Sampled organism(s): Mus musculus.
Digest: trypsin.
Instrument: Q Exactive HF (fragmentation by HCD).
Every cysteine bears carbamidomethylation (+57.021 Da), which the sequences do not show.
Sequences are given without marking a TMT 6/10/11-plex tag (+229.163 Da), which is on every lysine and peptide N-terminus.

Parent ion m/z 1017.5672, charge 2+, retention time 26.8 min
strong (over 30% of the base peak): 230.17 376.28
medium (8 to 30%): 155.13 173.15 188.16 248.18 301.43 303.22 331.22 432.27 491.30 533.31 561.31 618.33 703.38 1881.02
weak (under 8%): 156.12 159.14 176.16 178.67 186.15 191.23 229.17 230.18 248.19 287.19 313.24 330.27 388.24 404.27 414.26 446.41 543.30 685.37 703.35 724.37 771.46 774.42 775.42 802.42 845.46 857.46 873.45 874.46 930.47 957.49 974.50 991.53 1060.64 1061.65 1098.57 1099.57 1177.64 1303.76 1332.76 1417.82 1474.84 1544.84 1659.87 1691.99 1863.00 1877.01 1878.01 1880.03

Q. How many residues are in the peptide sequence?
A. A total of 13 residues.

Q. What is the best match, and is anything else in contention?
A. {"TTEGPSATKPDDK": "near certain"}

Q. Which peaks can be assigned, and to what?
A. 230.17 -> tag ion; 303.22 -> a1; 331.22 -> b1; 376.28 -> y1; 404.27 -> a2; 414.26 -> b2-18; 432.27 -> b2; 491.30 -> y2; 533.31 -> a3; 543.30 -> b3-18; 561.31 -> b3; 618.33 -> b4; 685.37 -> y4-18; 703.38 -> y4; 774.42 -> a6; 802.42 -> b6; 845.46 -> a7; 873.45 -> b7; 974.50 -> b8; 1060.64 -> y5; 1061.65 -> y5 isotope

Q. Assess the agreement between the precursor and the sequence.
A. The calculated value is m/z 1017.5697, and the resulting error is -2.5 ppm.

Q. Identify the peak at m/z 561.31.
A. m/z 561.31 corresponds to b3, i.e. the first 3 residues (TTE), charge 1+.